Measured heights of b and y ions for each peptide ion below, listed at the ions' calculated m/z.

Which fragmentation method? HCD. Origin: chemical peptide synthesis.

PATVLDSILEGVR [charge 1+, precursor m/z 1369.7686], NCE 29
175.119 7 y1
331.209 32 y3
369.213 1 b4
460.251 2 y4
482.297 2 b5
573.336 2 y5
597.324 6 b6
684.356 4 b7
686.420 1 y6
773.452 100 y7
797.440 4 b8
888.479 3 y8
910.524 5 b9
1039.567 6 b10
1096.589 4 b11
1195.657 5 b12
1201.679 2 y11

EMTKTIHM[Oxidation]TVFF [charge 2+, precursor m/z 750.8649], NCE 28
166.086 21 y1
261.090 26 b2
313.155 100 y2
362.138 6 b3
421.215 8 b7²⁺
490.233 4 b4
494.733 35 b8²⁺
545.257 79 b9²⁺
570.299 6 y9²⁺
591.281 9 b5
594.791 41 b10²⁺
620.823 8 y10²⁺
660.306 3 y5
668.325 17 b11²⁺
686.344 18 y11²⁺
704.365 8 b6
797.365 14 y6
841.424 24 b7
988.459 7 b8
1089.507 6 b9
1139.592 5 y9
1188.575 16 b10
1240.639 8 y10
1335.644 3 b11

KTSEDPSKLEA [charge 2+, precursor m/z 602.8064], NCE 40
219.098 7 y2
230.150 23 b2
317.182 7 b3
332.182 5 y3
446.225 22 b4
460.277 25 y4
547.309 7 y5
561.251 100 b5
644.361 37 y6
658.304 8 b6
745.336 43 b7
873.431 22 b8

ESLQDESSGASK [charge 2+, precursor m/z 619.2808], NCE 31
147.113 6 y1
217.082 17 b2
234.145 16 y2
305.182 5 y3
330.166 3 b3
362.203 12 y4
449.235 14 y5
454.701 9 y9²⁺
511.243 10 y10²⁺
536.267 33 y6
554.759 2 y11²⁺
665.310 30 y7
780.337 100 y8
908.396 37 y9
1021.480 10 y10
1108.512 5 y11

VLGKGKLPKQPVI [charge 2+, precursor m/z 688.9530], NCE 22
132.102 1 y1
213.160 6 b2
328.223 50 y3
398.276 7 b4
455.298 2 b5
456.282 8 y4
525.345 12 b10²⁺
554.366 3 y10²⁺
573.872 10 b11²⁺
582.877 27 y11²⁺
583.393 17 b6
623.406 100 b12²⁺
639.419 11 y12²⁺
681.429 31 y6
696.477 27 b7
794.513 7 y7
921.624 9 b9
922.608 3 y8
979.630 15 y9
1049.683 36 b10
1164.746 4 y11

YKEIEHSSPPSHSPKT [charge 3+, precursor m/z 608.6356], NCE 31
120.066 11 y1
248.160 12 y2
285.156 2 y5²⁺
292.166 41 b2
345.213 46 y3
377.198 6 y7²⁺
400.701 23 b6²⁺
421.208 24 b3
425.725 78 y8²⁺
432.245 21 y4
444.217 21 b7²⁺
469.241 8 y9²⁺
487.733 21 b8²⁺
512.757 8 y10²⁺
534.292 5 b4
536.259 11 b9²⁺
581.286 26 y11²⁺
584.785 3 b10²⁺
628.301 5 b11²⁺
645.807 9 y12²⁺
656.336 8 y6
663.335 9 b5
696.831 10 b12²⁺
702.349 22 y13²⁺
740.347 23 b13²⁺
753.389 43 y7
766.871 100 y14²⁺
788.873 2 b14²⁺
800.394 16 b6
830.918 25 y15²⁺
850.442 82 y8
852.921 5 b15²⁺
887.426 8 b7
937.474 26 y9
974.458 23 b8
1024.506 22 y10
1161.565 5 y11
1168.563 2 b10
1255.595 3 b11
1290.607 2 y12

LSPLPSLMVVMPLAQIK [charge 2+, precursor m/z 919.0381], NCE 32
147.113 16 y1
201.123 23 b2
260.197 12 y2
298.176 85 b3
388.255 12 y3
411.260 14 b4
459.293 12 y4
669.429 100 y6
713.912 17 y13²⁺
770.454 7 y14²⁺
800.470 56 y7
899.538 57 y8
998.607 42 y9
1129.647 37 y10
1242.731 12 y11
1329.763 19 y12
1426.816 71 y13

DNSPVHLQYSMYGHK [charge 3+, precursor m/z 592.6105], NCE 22
230.077 34 b2
317.109 8 b3
361.668 6 y6²⁺
443.200 2 y7²⁺
504.257 6 y4
632.301 11 y10²⁺
635.297 5 y5
681.835 6 y11²⁺
722.329 10 y6
730.361 77 y12²⁺
773.877 100 y13²⁺
885.392 8 y7

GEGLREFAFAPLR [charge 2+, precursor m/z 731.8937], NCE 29
175.119 31 y1
187.071 3 b2
244.093 5 b3
288.203 1 y2
357.177 1 b4
385.256 12 y3
456.293 7 y4
504.251 1 b9²⁺
513.278 6 b5
539.769 2 b10²⁺
553.809 3 y9²⁺
588.296 3 b11²⁺
603.361 7 y5
610.351 1 y10²⁺
638.862 100 y11²⁺
642.321 4 b6
674.398 9 y6
703.383 3 y12²⁺
789.389 2 b7
821.467 12 y7
860.426 4 b8
950.509 11 y8
1007.495 6 b9
1078.532 22 b10
1288.668 12 b12

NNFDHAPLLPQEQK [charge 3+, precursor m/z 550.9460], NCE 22
147.113 1 y1
229.093 5 b2
275.171 2 y2
315.166 58 y5²⁺
350.146 3 b6²⁺
371.708 7 y6²⁺
376.162 2 b3
398.672 3 b7²⁺
404.214 1 y3
455.214 13 b8²⁺
476.777 8 y8²⁺
511.756 17 b9²⁺
532.273 3 y4
580.825 2 y10²⁺
624.312 1 b11²⁺
628.247 2 b5
629.325 100 y5
638.338 5 y11²⁺
699.284 9 b6
711.872 21 y12²⁺
742.409 7 y6
768.894 6 y13²⁺
855.493 1 y7
909.421 33 b8
952.546 4 y8
1022.505 17 b9

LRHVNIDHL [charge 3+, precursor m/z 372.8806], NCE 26
132.102 17 y1
204.129 18 b3²⁺
249.140 1 y4²⁺
253.664 7 b4²⁺
269.161 23 y2
270.192 22 b2
306.161 1 y5²⁺
310.685 32 b5²⁺
355.695 2 y6²⁺
384.188 22 y3
407.251 100 b3
424.225 4 y7²⁺
424.741 44 b7²⁺
493.270 27 b8²⁺
497.272 17 y4
502.275 13 y8²⁺
506.320 13 b4
611.315 40 y5
620.363 11 b5
710.383 4 y6
733.447 4 b6
848.474 44 b7

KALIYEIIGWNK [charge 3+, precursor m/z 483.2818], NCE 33
147.113 4 y1
200.139 1 b2
224.121 1 y3²⁺
252.632 1 y4²⁺
261.156 33 y2
309.174 12 y5²⁺
313.223 7 b3
359.710 2 b6²⁺
365.716 1 y6²⁺
416.252 1 b7²⁺
426.307 30 b4
447.235 14 y3
504.257 100 y4
589.371 23 b5
617.341 59 y5
718.413 58 b6
730.425 13 y6
831.497 27 b7
859.467 3 y7

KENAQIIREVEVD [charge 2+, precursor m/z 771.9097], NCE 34
134.045 68 y1
233.113 71 y2
258.145 100 b2
372.188 41 b3
399.229 16 b7²⁺
477.280 36 b8²⁺
541.801 82 b9²⁺
571.283 26 b5
591.336 37 b10²⁺
655.857 59 b11²⁺
684.367 25 b6
705.391 12 b12²⁺
746.368 76 y6

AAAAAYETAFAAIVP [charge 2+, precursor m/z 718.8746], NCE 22
116.071 89 y1
143.081 5 b2
214.119 14 b3
215.139 48 y2
285.156 17 b4
356.193 23 b5
519.256 9 b6
648.299 8 b7
967.452 18 b10
1038.489 30 b11
1109.526 100 b12
1222.610 59 b13
1223.631 25 y12
1321.679 20 b14